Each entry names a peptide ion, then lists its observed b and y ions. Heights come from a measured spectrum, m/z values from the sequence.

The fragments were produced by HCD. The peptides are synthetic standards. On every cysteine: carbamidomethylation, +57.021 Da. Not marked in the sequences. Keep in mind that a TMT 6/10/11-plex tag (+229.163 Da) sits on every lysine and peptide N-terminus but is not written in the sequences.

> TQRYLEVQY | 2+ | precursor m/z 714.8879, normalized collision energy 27
[182.081, 3] "y1"
[310.140, 8] "y2"
[331.218, 3] "b1"
[389.724, 2] "b4²⁺"
[409.208, 2] "y3"
[446.266, 4] "b5²⁺"
[459.276, 1] "b2"
[510.787, 31] "b6²⁺"
[560.322, 22] "b7²⁺"
[615.378, 2] "b3"
[624.351, 100] "b8²⁺"
[778.441, 1] "b4"
[891.525, 4] "b5"
[970.499, 3] "y7"
[1020.568, 15] "b6"
[1098.558, 4] "y8"
[1119.636, 17] "b7"
[1247.695, 3] "b8"

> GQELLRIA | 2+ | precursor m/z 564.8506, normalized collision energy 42
[203.139, 7] "y2"
[287.192, 14] "b1"
[359.240, 7] "y3"
[415.250, 21] "b2"
[463.785, 46] "b6²⁺"
[472.324, 6] "y4"
[544.293, 100] "b3"
[585.408, 18] "y5"
[657.377, 73] "b4"
[714.451, 6] "y6"
[770.461, 23] "b5"
[842.509, 5] "y7"

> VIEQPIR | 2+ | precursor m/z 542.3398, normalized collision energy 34
[175.119, 100] "y1"
[288.203, 1] "y2"
[329.239, 50] "b1"
[385.256, 17] "y3"
[442.323, 27] "b2"
[513.314, 63] "y4"
[571.365, 83] "b3"
[642.357, 11] "y5"
[699.424, 92] "b4"
[755.441, 39] "y6"
[796.477, 10] "b5"
[909.561, 22] "b6"

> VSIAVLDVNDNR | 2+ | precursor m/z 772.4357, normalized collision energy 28
[175.119, 8] "y1"
[289.162, 100] "y2"
[329.239, 37] "b1"
[404.189, 2] "y3"
[416.271, 15] "b2"
[518.232, 3] "y4"
[529.355, 16] "b3"
[600.392, 16] "b4"
[617.300, 53] "y5"
[699.460, 15] "b5"
[732.327, 4] "y6"
[812.544, 6] "b6"
[845.411, 5] "y7"
[927.571, 22] "b7"
[944.480, 3] "y8"
[1015.517, 6] "y9"
[1026.640, 3] "b8"
[1128.601, 2] "y10"
[1215.633, 8] "y11"
[1255.710, 9] "b10"

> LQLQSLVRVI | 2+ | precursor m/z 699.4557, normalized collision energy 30
[132.102, 1] "y1"
[231.170, 8] "y2"
[343.254, 49] "b1"
[387.271, 9] "y3"
[471.313, 22] "b2"
[486.340, 5] "y4"
[584.374, 100] "b8²⁺"
[599.424, 4] "y5"
[633.908, 52] "b9²⁺"
[686.456, 13] "y6"
[712.456, 18] "b4"
[799.488, 11] "b5"
[814.515, 13] "y7"
[912.572, 12] "b6"
[927.599, 11] "y8"
[1011.640, 8] "b7"
[1055.657, 23] "y9"

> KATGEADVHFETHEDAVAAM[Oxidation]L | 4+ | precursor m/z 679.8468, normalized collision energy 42
[132.102, 2] "y1"
[279.137, 9] "y2"
[294.218, 4] "b1²⁺"
[329.736, 2] "b2²⁺"
[380.260, 2] "b3²⁺"
[408.771, 1] "b4²⁺"
[456.594, 9] "b9³⁺"
[473.292, 9] "b5²⁺"
[505.617, 3] "b10³⁺"
[508.811, 5] "b6²⁺"
[548.631, 9] "b11³⁺"
[566.324, 100] "b7²⁺"
[582.314, 6] "b12³⁺"
[587.428, 3] "b1"
[615.858, 32] "b8²⁺"
[628.000, 4] "b13³⁺"
[658.465, 1] "b2"
[671.014, 5] "b14³⁺"
[684.388, 15] "b9²⁺"
[709.357, 23] "b15³⁺"
[733.036, 5] "b16³⁺"
[757.922, 5] "b10²⁺"
[822.443, 6] "b11²⁺"
[872.967, 2] "b12²⁺"
[945.577, 1] "b5"
[1131.641, 8] "b7"
[1230.709, 5] "b8"

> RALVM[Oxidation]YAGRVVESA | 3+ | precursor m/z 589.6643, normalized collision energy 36
[177.087, 100] "y2"
[193.639, 25] "b1²⁺"
[229.158, 19] "b2²⁺"
[285.700, 38] "b3²⁺"
[306.130, 6] "y3"
[335.234, 44] "b4²⁺"
[408.752, 38] "b5²⁺"
[490.283, 19] "b6²⁺"
[525.802, 25] "b7²⁺"
[554.313, 25] "b8²⁺"
[570.393, 12] "b3"
[660.367, 12] "y6"
[669.461, 19] "b4"
[681.898, 12] "b10²⁺"
[717.389, 62] "y7"
[731.432, 12] "b11²⁺"
[788.426, 88] "y8"
[795.953, 12] "b12²⁺"
[816.496, 6] "b5"
[951.489, 50] "y9"
[1098.525, 6] "y10"

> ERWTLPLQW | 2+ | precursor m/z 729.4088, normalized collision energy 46
[205.097, 48] "y1"
[333.156, 9] "y2"
[359.213, 57] "b1"
[401.724, 68] "b4²⁺"
[458.266, 45] "b5²⁺"
[506.793, 89] "b6²⁺"
[515.314, 98] "b2"
[543.293, 9] "y4"
[563.335, 16] "b7²⁺"
[656.377, 100] "y5"
[701.393, 25] "b3"
[757.424, 89] "y6"
[802.441, 80] "b4"
[915.525, 59] "b5"
[1012.578, 18] "b6"
[1099.605, 9] "y8"
[1125.662, 16] "b7"

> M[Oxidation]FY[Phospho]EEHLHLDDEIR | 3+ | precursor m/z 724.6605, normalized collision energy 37
[175.119, 63] "y1"
[288.203, 100] "y2"
[377.206, 6] "b1"
[417.246, 45] "y3"
[449.225, 46] "y7²⁺"
[505.767, 11] "y8²⁺"
[524.274, 6] "b2"
[532.273, 43] "y4"
[574.296, 16] "y9²⁺"
[581.728, 36] "b6²⁺"
[638.270, 7] "b7²⁺"
[647.299, 45] "y5"
[703.339, 96] "y11²⁺"
[706.799, 7] "b8²⁺"
[760.384, 70] "y6"
[767.304, 4] "b3"
[820.854, 2] "b10²⁺"
[878.368, 5] "b11²⁺"
[896.346, 10] "b4"
[897.442, 97] "y7"
[942.889, 2] "b12²⁺"
[1010.527, 26] "y8"
[1025.389, 22] "b5"
[1147.585, 6] "y9"
[1162.448, 4] "b6"
[1275.532, 2] "b7"

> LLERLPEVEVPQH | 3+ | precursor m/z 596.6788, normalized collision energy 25
[156.077, 66] "y1"
[371.245, 3] "b4²⁺"
[381.188, 20] "y3"
[427.787, 2] "b5²⁺"
[467.735, 1] "y8²⁺"
[480.257, 4] "y4"
[540.834, 6] "b7²⁺"
[585.381, 1] "b3"
[590.369, 5] "b8²⁺"
[602.328, 1] "y10²⁺"
[654.890, 32] "b9²⁺"
[704.424, 68] "b10²⁺"
[708.367, 2] "y6"
[752.950, 9] "b11²⁺"
[816.980, 100] "b12²⁺"
[1308.772, 1] "b9"
[1407.841, 2] "b10"